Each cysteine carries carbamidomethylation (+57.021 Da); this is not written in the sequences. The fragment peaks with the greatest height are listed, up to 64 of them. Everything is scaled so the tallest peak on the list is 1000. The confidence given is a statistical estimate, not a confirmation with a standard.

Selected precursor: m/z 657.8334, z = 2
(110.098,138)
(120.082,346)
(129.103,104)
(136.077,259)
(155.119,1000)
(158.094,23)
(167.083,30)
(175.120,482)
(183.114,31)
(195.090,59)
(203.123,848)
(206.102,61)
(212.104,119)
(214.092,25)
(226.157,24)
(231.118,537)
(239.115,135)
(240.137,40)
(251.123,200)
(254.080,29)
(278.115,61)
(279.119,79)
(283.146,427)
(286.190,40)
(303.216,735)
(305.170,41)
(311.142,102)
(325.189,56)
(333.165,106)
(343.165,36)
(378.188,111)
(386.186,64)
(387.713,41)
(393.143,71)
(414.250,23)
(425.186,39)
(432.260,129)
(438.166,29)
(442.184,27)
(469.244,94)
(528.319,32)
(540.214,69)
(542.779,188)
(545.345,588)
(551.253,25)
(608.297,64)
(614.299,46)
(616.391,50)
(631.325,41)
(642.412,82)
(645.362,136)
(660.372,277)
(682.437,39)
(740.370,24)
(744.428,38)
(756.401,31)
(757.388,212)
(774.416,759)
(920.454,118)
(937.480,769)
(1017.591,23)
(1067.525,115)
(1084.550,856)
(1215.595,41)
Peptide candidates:
- VMFYNDIEKR | 0.99
Precursor error: +6.4 ppm
Intensity explained: 77%
Bond coverage: 9 of 9
From protein: Acyl-coenzyme A thioesterase THEM4 (THEM4, Q5T1C6)
Location: 124-133
Protein's organism: Homo sapiens
Measured neutral mass: 1313.652 Da
Peak assignments: 120.082 = F immonium, 136.077 = Y immonium, 158.094 = y1-NH3, 175.120 = y1, 203.123 = a2, 231.118 = b2, 251.123 = int(MF-CO), 278.115 = int(YN), 279.119 = int(MF), 283.146 = int(FY-CO), 286.190 = y2-NH3, 303.216 = y2, 311.142 = int(FY), 343.165 = int(NDI), 378.188 = b3, 387.713 = y6++, 393.143 = int(YND), 414.250 = y3-H2O, 425.186 = int(FYN), 432.260 = y3, 442.184 = int(MFY), 469.244 = y7++, 528.319 = y4-NH3, 540.214 = int(FYND), 542.779 = y8++, 545.345 = y4, 608.297 = y9++, 660.372 = y5, 756.401 = y6-H2O, 757.388 = y6-NH3, 774.416 = y6, 920.454 = y7-NH3, 937.480 = y7, 1067.525 = y8-NH3, 1084.550 = y8, 1215.595 = y9

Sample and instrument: The sample was taken from Homo sapiens. Fragmentation = HCD.